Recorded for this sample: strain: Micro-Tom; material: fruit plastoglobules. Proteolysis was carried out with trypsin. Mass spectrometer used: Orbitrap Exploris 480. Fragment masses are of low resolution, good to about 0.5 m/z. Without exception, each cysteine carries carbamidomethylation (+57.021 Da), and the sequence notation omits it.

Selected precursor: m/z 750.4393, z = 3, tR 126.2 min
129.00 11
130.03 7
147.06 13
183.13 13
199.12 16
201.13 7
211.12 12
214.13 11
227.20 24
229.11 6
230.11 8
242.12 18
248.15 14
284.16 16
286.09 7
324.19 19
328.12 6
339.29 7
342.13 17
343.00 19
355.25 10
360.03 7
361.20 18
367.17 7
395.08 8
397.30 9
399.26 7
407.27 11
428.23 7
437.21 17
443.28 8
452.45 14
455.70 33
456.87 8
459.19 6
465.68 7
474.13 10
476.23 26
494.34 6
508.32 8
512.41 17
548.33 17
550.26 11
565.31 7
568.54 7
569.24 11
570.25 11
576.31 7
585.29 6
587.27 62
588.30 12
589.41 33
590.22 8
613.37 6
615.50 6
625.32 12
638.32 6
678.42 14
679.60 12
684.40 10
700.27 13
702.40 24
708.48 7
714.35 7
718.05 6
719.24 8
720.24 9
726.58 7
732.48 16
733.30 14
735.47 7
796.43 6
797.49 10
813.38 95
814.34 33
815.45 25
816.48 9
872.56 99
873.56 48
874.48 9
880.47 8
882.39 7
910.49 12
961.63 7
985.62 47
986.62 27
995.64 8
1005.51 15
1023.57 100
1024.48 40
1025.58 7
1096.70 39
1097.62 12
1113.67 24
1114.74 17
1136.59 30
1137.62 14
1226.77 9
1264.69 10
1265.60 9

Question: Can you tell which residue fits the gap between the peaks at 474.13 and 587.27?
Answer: Taking the difference yields 113.14, in agreement with leucine or isoleucine (L/I), residue mass 113.08.

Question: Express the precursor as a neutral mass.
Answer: M = (m/z − 1.00728) × 3 = 2248.296 Da.

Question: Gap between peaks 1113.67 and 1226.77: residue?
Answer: That is a gap of 113.10, so it matches leucine or isoleucine (L/I) (residue mass 113.08).

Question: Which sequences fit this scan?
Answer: KTEDIPEPLIQLGLLLDLTK 99%

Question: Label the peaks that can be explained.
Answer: 147.06 = y1 | 248.15 = y2 | 361.20 = y3 | 476.23 = y4 | 589.41 = y5 | 702.40 = y6 | 872.56 = y8 | 985.62 = y9 | 1113.67 = y10 | 1226.77 = y11 | 719.24 = y13++ | 230.11 = b2 | 474.13 = b4 | 587.27 = b5 | 813.38 = b7 | 407.27 = b7++ | 910.49 = b8 | 455.70 = b8++ | 1023.57 = b9 | 512.41 = b9++ | 1136.59 = b10 | 1264.69 = b11 | 718.05 = b13++ | 459.19 = y4-NH3 | 797.49 = y7-H2O | 342.13 = b3-NH3 | 796.43 = b7-NH3 | 1005.51 = b9-H2O | 882.39 = a8 | 569.24 = b5-H2O or b10++ | 684.40 = b6 or y6-H2O | 588.30 = b5 isotope | 590.22 = y5 isotope | 814.34 = b7 isotope | 873.56 = y8 isotope | 986.62 = y9 isotope | 1024.48 = b9 isotope | 1114.74 = y10 isotope | 1137.62 = b10 isotope | 1265.60 = b11 isotope

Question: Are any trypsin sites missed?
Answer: Number missed: 1, directly after K1.

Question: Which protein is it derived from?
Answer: Bet v I/Major latex protein domain-containing protein (LOC101264312, A0A3Q7FZ65), residues 119 to 138.